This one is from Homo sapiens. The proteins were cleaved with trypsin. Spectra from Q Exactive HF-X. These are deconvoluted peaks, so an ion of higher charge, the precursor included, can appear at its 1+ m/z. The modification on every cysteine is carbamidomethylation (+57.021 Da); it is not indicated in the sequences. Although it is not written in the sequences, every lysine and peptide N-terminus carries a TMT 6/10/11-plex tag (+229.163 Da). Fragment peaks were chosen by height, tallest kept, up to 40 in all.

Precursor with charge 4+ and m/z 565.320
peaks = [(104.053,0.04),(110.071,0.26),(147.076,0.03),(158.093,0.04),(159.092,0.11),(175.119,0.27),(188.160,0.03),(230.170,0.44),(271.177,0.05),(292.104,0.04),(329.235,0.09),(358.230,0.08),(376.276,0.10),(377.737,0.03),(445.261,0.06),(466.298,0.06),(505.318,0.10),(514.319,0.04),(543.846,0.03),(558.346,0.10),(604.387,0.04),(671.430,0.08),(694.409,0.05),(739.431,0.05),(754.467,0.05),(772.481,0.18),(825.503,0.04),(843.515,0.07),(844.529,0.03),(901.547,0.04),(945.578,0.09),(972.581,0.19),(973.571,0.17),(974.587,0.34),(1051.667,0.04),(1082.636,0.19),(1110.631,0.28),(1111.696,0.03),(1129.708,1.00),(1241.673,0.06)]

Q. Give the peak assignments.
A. 376.276 y1 +K; 505.318 y2 +E; 604.387 y3 +V; 844.529 b3 +KEQ; 973.571 b4 +E; 1110.631 b5 +H; 1241.673 b6 +M; 945.578 a4; 1082.636 a5; 104.053 imm(M); 110.071 imm(H); 159.092 imm(W); 230.170 cleaved tag

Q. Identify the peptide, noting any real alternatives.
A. KEQEHMINWVEK
Match confidence: very strong, 99%